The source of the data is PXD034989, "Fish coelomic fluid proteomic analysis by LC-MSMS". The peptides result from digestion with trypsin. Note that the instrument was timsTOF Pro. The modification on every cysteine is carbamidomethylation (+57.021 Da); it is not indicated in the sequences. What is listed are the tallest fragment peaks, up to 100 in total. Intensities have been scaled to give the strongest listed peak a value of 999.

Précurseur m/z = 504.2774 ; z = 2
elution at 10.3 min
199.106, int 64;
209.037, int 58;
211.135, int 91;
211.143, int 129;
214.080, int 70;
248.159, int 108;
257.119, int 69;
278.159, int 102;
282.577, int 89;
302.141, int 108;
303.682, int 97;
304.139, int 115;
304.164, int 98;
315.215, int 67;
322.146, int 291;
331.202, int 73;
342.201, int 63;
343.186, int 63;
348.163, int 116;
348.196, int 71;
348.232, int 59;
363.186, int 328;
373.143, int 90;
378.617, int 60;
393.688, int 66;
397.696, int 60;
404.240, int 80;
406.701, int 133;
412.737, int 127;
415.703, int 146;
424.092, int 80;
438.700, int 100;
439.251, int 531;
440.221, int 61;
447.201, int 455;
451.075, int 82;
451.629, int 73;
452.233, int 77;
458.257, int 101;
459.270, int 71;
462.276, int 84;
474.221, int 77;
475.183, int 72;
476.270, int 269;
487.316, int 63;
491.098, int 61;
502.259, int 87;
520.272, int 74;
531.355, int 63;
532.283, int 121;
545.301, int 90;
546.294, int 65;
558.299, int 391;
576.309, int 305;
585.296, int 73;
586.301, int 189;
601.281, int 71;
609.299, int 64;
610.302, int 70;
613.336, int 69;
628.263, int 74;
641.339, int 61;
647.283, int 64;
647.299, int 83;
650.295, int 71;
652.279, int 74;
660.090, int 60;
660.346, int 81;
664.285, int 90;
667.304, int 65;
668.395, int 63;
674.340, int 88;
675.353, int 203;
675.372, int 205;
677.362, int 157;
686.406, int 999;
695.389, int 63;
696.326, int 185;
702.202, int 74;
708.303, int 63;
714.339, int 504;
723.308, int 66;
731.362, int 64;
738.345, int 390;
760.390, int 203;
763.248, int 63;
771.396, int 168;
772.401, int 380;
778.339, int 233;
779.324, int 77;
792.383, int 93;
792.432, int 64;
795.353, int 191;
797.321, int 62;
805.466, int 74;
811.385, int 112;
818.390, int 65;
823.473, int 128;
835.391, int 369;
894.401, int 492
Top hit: SPHPIIDTK
Estimated confidence: very high, 98%
PTMs: none
Formula: C45H74N12O14
Theoretical neutral mass: 1006.5447 Da
Precursor mass error: -4.5 ppm
Matched intensity: 25%
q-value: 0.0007
Residues the ladder does not order: S1-P2, P4-I5, T8-K9
Fragment annotation: 248.159 = y2, 304.139 = b3-H2O, 322.146 = b3, 342.201 = internal-IID, 363.186 = y3, 439.251 = internal-PIID, 458.257 = y4-H2O, 476.270 = y4, 532.283 = b5, 668.395 = y6-H2O, 686.406 = y6, 760.390 = b7, 805.466 = y7-H2O, 823.473 = y7